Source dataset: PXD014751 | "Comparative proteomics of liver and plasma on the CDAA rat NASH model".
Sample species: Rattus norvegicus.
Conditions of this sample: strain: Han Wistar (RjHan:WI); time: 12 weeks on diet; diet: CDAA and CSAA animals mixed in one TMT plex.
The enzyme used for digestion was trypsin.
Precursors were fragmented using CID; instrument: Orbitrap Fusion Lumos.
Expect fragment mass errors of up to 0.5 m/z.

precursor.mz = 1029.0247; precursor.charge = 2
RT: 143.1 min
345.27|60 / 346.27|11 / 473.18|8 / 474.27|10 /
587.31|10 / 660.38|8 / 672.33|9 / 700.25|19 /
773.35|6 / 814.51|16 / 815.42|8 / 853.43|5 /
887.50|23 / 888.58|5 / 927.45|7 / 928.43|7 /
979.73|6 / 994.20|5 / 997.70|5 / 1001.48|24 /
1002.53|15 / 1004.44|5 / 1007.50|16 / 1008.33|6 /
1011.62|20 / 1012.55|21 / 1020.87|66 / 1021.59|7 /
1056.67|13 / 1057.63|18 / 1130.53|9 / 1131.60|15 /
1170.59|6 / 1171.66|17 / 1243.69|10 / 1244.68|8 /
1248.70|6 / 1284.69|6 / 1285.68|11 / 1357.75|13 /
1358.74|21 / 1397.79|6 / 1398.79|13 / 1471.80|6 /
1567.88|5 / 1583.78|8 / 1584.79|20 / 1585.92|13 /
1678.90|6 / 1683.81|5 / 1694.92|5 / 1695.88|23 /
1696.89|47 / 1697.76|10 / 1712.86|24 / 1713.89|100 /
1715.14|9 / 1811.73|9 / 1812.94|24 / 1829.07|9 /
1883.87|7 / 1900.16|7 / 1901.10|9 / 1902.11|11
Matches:
  (tmt)-N(deam)QNINLENNLGEVEAR (98%)
PTMs: a TMT 6/10/11-plex tag on the N-terminus and deamidation on N1
Formula: C82[13C]4H142N25[15N]O32
Share of listed intensity explained: 47%
From protein: Keratin, type I cytoskeletal 18 (Krt18, Q5BJY9)
Protein's organism: Rattus norvegicus
Assignments: b(1) 345.27 | b(2) 473.18 | y(4) 474.27 | b(3) 587.31 | y(6) 660.38 | a(4) 672.33 | y(7) 773.35 | b(5) 814.51 | b(5) iso1 815.42 | y(8) 887.50 | y(8) iso1 888.58 | b(6) 927.45 | y(9) 1001.48 | y(9) iso1 1002.53 | precursor-NH3^2+ 1020.87 | b(7) 1056.67 | y(10) 1130.53 | b(8) 1170.59 | y(11) 1243.69 | y(11) iso1 1244.68 | b(9) 1284.69 | y(12) 1357.75 | b(10) 1397.79 | y(14)-NH3 1567.88 | b(12) 1583.78 | y(14) 1584.79 | y(14) iso1 1585.92 | y(15)-H2O 1694.92 | y(15)-NH3 1695.88 | y(15) 1712.86